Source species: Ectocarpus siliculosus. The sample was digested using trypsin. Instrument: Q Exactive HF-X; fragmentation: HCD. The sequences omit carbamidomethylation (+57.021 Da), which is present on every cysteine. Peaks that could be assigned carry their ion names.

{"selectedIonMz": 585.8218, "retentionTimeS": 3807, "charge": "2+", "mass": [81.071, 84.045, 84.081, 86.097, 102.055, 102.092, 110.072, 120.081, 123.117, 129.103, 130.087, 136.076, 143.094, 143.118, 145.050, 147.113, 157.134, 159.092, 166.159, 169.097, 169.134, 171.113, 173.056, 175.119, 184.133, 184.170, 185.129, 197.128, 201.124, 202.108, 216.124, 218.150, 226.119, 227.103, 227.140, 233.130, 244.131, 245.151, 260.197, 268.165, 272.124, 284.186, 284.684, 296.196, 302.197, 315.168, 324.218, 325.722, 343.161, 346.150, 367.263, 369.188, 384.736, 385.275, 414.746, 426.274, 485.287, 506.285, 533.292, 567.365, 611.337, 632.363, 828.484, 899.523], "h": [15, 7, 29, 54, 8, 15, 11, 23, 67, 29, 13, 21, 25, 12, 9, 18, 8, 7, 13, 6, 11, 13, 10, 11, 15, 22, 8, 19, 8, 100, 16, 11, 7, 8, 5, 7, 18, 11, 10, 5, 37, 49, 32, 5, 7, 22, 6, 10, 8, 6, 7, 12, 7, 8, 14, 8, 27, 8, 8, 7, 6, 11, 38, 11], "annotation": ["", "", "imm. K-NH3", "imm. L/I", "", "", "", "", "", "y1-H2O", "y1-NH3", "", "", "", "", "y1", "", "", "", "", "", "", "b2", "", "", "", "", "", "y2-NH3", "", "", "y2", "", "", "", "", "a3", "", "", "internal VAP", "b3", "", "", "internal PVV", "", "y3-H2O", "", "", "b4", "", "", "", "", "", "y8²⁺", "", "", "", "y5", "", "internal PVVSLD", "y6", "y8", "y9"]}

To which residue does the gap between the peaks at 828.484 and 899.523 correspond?
The gap equals 71.039 and corresponds to alanine (A), which has a residue mass of 71.037.

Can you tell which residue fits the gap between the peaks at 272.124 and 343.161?
The gap equals 71.037 and corresponds to alanine (A), which has a residue mass of 71.037.

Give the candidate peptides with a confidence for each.
#1 N[Deamidated]GVAPVVSLDAK (high)

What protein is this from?
Uncharacterized protein (Esi_0430_0005, D8LN90), residues 397 to 408.

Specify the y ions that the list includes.
y1, y2, y5, y6, y8 and y9.

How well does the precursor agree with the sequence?
Calculation gives m/z 585.8219, hence an error of -0.1 ppm.

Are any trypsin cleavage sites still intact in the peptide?
There are none.